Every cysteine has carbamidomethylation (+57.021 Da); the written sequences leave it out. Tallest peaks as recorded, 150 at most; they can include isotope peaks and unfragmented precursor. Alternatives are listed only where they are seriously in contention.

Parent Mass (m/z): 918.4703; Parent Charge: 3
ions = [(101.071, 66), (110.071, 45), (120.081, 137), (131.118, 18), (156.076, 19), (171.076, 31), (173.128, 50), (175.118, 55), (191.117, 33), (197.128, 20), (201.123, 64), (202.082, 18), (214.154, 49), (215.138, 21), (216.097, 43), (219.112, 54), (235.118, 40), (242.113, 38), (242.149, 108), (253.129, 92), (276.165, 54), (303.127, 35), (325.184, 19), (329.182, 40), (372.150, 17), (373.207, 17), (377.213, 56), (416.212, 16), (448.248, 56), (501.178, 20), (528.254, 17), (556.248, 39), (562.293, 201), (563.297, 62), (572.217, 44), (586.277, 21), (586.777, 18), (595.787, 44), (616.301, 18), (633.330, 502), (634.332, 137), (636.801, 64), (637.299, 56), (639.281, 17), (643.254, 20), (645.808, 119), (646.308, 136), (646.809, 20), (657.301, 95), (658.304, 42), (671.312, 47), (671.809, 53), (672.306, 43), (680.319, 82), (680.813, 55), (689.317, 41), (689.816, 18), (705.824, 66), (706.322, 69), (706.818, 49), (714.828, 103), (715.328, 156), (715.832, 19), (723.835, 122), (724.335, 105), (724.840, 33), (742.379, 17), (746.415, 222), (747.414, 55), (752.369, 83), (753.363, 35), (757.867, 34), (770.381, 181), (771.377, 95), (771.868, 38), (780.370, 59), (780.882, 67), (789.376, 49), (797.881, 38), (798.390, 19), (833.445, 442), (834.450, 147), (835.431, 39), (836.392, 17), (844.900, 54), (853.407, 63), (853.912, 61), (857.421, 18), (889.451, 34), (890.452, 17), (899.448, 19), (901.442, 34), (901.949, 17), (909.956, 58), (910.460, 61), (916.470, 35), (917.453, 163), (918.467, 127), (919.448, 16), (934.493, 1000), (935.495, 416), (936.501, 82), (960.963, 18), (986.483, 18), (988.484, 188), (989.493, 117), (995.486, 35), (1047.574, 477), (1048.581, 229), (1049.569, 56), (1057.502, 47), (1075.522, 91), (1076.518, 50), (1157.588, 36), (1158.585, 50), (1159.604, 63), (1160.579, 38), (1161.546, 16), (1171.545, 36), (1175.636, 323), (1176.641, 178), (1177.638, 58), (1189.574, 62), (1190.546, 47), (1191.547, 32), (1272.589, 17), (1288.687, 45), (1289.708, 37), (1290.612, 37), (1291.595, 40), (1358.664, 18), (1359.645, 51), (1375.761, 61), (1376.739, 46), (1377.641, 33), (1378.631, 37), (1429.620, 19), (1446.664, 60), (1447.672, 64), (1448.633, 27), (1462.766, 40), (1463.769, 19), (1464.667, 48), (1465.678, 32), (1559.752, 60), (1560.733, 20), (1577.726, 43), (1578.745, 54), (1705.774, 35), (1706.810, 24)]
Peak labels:
m/z 175.118: y1 +R
m/z 276.165: y2 +T
m/z 377.213: y3 +T
m/z 448.248: y4 +A
m/z 562.293: y5 +N
m/z 633.330: y6 +A
m/z 746.415: y7 +I
m/z 833.445: y8 +S
m/z 934.493: y9 +T
m/z 1047.574: y10 +I
m/z 1175.636: y11 +Q
m/z 1375.761: y13 +SL
m/z 1462.766: y14 +S
m/z 219.112: b2 +FA
m/z 556.248: b5 +AEH
m/z 657.301: b6 +T
m/z 770.381: b7 +I
m/z 988.484: b9 +FA
m/z 1075.522: b10 +S
m/z 1189.574: b11 +N
m/z 1290.612: b12 +T
m/z 645.808: b12(2+)
m/z 1377.641: b13 +S
m/z 689.317: b13(2+)
m/z 1464.667: b14 +S
m/z 789.376: b15(2+) +L
m/z 853.407: b16(2+) +Q
m/z 909.956: b17(2+) +I
m/z 616.301: y6-NH3
m/z 916.470: y9-H2O
m/z 1158.585: y22-H2O(2+)
m/z 639.281: b6-H2O
m/z 752.369: b7-H2O
m/z 899.448: b8-H2O
m/z 1057.502: b10-H2O
m/z 1171.545: b11-H2O
m/z 586.277: b11-H2O(2+)
m/z 1272.589: b12-H2O
m/z 636.801: b12-H2O(2+)
m/z 1359.645: b13-H2O
m/z 680.319: b13-H2O(2+)
m/z 1446.664: b14-H2O
m/z 1447.672: b14-NH3
m/z 723.835: b14-H2O(2+)
m/z 1559.752: b15-H2O
m/z 1560.733: b15-NH3
m/z 780.370: b15-H2O(2+)
m/z 780.882: b15-NH3(2+)
m/z 844.900: b16-NH3(2+)
m/z 901.442: b17-NH3(2+)
m/z 995.486: b19-NH3(2+)
m/z 191.117: a2
m/z 528.254: a5
m/z 173.128: internal-SL-CO
m/z 197.128: internal-TI-H2O
m/z 201.123: internal-SL
m/z 202.082: internal-SN
m/z 214.154: internal-LQ-CO
m/z 215.138: internal-TI
m/z 216.097: internal-NT
m/z 242.149: internal-LQ
m/z 303.127: internal-SNT
m/z 329.182: internal-SLQ
m/z 373.207: internal-TSIA
m/z 416.212: internal-SSLQ
m/z 101.071: imm. Q
m/z 110.071: imm. H
m/z 120.081: imm. F
m/z 563.297: y5 isotope
m/z 586.777: b11-H2O(2+) isotope
m/z 634.332: y6 isotope
m/z 637.299: b12-H2O(2+) isotope
m/z 646.308: b12(2+) isotope
m/z 646.809: b12(2+) 2nd isotope
m/z 658.304: b6 isotope
m/z 689.816: b13(2+) isotope
m/z 724.335: b14-H2O(2+) isotope
m/z 724.840: b14-H2O(2+) 2nd isotope
m/z 747.414: y7 isotope
m/z 834.450: y8 isotope
m/z 853.912: b16(2+) isotope
m/z 901.949: b17-NH3(2+) isotope
m/z 910.460: b17(2+) isotope
m/z 935.495: y9 isotope
m/z 936.501: y9 2nd isotope
m/z 989.493: b9 isotope
m/z 1048.581: y10 isotope
m/z 1076.518: b10 isotope
m/z 1176.641: y11 isotope
m/z 1177.638: y11 2nd isotope
m/z 1463.769: y14 isotope
m/z 1465.678: b14 isotope
Match: FAAEHTIFASNTSSLQITSIANATTR with an M+1 precursor (probable, 90%)
PTMs: none
Molecular formula: C119H190N34O41
Intensity explained: 78%
Bonds covered: 21 of 25
From protein: Hydroxyacyl-coenzyme A dehydrogenase, mitochondrial (HADH, Q16836)
Protein positions: 137-162
Measured neutral mass: 2752.389 Da (M+1 peak)

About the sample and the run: The sample under study is from Homo sapiens. The sample: fraction: 06. Enzymatic digestion was performed using trypsin. The fragmentation method was HCD.